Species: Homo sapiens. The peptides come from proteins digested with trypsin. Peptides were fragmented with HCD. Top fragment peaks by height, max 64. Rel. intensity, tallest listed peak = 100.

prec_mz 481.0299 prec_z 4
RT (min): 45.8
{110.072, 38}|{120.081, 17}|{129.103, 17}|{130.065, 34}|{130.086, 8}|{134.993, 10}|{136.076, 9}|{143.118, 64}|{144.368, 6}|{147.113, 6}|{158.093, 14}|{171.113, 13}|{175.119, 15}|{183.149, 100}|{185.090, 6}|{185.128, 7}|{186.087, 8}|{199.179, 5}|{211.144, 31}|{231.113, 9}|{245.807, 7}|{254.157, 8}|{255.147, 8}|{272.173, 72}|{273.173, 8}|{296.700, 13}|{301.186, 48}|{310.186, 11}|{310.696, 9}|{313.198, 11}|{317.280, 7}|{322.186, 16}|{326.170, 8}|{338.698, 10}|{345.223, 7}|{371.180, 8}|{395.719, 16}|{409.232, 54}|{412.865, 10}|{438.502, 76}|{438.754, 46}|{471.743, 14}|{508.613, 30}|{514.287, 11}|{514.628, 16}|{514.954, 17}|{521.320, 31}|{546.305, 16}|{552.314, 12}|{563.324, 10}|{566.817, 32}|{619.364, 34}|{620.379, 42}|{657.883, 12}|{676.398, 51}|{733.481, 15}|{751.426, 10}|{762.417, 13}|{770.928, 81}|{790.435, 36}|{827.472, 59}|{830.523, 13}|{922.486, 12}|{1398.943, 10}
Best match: GLPLGVRPPIMNGPLHPR
Confidence: 0.99
Next best: n/a
PTMs: none
Elemental formula: C87H145N27O20S
Error: +1.3 ppm
Share of listed intensity explained: 60%
Bonds covered: 9 of 17
Source protein: C-terminal-binding protein 1 (CTBP1, Q13363)
Residues: 10-27
Species: Homo sapiens
Order taken from the database: G1-L2, G5-M11, P14-L15
Peak assignments: [(110.072, "imm H"), (143.118, "a2"), (158.093, "y1-NH3"), (171.113, "b2"), (175.119, "y1"), (183.149, "int. LP-CO"), (211.144, "int. LP"), (255.147, "y2-NH3"), (272.173, "y2"), (310.186, "y5++"), (313.198, "int. GVR"), (338.698, "y6++"), (395.719, "y7++"), (409.232, "y3"), (438.502, "y16++++"), (438.754, "y16++++ isotope"), (514.287, "y14+++"), (619.364, "y5"), (676.398, "y6"), (762.417, "y14-NH3++"), (770.928, "y14++"), (790.435, "y7"), (827.472, "y15++")]